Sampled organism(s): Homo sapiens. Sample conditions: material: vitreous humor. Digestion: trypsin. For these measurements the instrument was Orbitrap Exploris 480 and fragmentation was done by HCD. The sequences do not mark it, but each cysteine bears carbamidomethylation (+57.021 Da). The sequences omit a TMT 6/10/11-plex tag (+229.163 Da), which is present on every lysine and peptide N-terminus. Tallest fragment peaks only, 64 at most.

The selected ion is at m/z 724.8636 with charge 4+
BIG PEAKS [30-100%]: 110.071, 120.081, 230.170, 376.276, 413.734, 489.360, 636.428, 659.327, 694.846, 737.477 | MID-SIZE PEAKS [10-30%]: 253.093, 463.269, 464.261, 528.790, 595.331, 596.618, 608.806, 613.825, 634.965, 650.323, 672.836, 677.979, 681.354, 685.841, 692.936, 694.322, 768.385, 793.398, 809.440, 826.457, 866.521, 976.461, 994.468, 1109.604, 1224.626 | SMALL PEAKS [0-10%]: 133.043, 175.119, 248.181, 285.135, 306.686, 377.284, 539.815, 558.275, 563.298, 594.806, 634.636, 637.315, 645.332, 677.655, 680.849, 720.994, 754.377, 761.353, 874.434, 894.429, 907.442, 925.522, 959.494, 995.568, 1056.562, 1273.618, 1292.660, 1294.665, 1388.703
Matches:
1) RPEVDVMCTAFHDNEETFLK	firm
Modified residues: only the fixed ones; Theoretical neutral mass: 2895.4301 Da; Precursor error: -1.7 ppm; Share of listed intensity explained: 77%; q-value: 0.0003; Protein's organism: Homo sapiens; Observed mass: 2895.425 Da
Peak identities: 110.07 imm H, 120.08 imm F, 133.04 imm C(cam), 230.17 intact tag, 253.09 int. HD, 285.14 int. FH, 306.69 b3^2, 376.28 y1, 413.73 b5^2, 463.27 b6^2, 489.36 y2, 528.79 b7^2, 558.28 b12^3, 595.33 b3-17, 596.62 b13^3, 608.81 b8^2, 634.64 b14^3, 636.43 y3, 650.32 b9-18^2, 659.33 b9^2, 672.84 y9-17^2, 677.66 b15^3, 681.35 y9^2, 685.84 b10-18^2, 694.85 b10^2, 737.48 y4, 768.39 b11^2, 809.44 b5-17, 826.46 b5, 866.52 y5, 894.43 b13^2, 925.52 b6, 995.57 y6, 1056.56 b7, 1109.60 y7, 1224.63 y8, 1388.70 b10